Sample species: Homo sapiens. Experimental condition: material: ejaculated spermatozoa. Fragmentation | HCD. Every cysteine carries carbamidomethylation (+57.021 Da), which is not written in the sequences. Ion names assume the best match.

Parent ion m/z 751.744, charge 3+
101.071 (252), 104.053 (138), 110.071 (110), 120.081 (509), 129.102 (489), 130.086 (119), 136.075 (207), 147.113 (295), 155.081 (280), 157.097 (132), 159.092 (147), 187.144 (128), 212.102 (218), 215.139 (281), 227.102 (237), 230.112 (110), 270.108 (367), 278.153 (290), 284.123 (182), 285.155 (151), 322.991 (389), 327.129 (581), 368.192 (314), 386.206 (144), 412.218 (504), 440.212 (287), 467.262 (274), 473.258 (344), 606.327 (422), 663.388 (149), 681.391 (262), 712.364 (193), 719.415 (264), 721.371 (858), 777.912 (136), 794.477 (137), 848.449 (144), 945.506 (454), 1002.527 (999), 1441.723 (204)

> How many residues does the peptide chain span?
A total of 23 residues.

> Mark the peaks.
101.071: Imm-Q | 104.053: Imm-M | 129.102: a2 | 130.086: y1-NH3 | 147.113: y1 | 155.081: internal PG | 157.097: b2 | 187.144: internal TL-CO | 212.102: internal QT-H2O | 215.139: internal TL | 227.102: internal PE | 230.112: internal QT | 270.108: internal PGD | 278.153: y2 | 284.123: internal GPE | 285.155: b3 | 327.129: internal PGDG | 368.192: b4-H2O | 386.206: b4 | 440.212: internal PGDGI | 467.262: b5-H2O | 473.258: y9++ | 606.327: y6 | 681.391: b7-H2O | 712.364: y15-H2O++ | 719.415: y7 | 721.371: y15++ | 777.912: y16++ | 794.477: b8-H2O | 848.449: y8 | 945.506: y9 | 1002.527: y10 | 1441.723: y15

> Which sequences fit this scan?
GVQTVTLIPGDGIGPEISAAVMK - almost certain, 99%

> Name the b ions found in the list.
b2, b3 and b4.